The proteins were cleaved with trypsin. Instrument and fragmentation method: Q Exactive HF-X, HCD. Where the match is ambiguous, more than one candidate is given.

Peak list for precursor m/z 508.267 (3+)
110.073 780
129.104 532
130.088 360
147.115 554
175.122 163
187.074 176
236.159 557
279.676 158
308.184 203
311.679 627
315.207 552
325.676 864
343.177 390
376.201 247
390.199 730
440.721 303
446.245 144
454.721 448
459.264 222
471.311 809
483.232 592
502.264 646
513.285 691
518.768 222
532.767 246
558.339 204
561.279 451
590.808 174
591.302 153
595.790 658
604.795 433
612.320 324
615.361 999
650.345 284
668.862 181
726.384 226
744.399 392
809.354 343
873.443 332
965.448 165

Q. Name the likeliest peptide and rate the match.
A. RADLGHEEGVGSPAK (99%)

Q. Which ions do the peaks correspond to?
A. {"110.073": "imm(H)", "129.104": "y1-18", "130.088": "y1-17", "147.115": "y1", "187.074": "int. AD", "308.184": "y7^2", "315.207": "y3", "325.676": "b6^2", "343.177": "b3", "390.199": "b7^2", "454.721": "b8^2", "459.264": "y5", "483.232": "b9^2", "502.264": "parent-18^3", "513.285": "b5", "532.767": "b10^2", "561.279": "b11^2", "590.808": "y12^2", "595.790": "b12-18^2", "604.795": "b12^2", "650.345": "b6", "726.384": "y8-18", "744.399": "y8", "873.443": "y9", "965.448": "b9"}

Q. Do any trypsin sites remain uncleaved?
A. The number of missed sites is 1: after R1.

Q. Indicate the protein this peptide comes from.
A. DNA-binding response regulator (CKN69_01400, A0A2R7ZYJ2, Carnobacterium divergens), residues 120 to 134.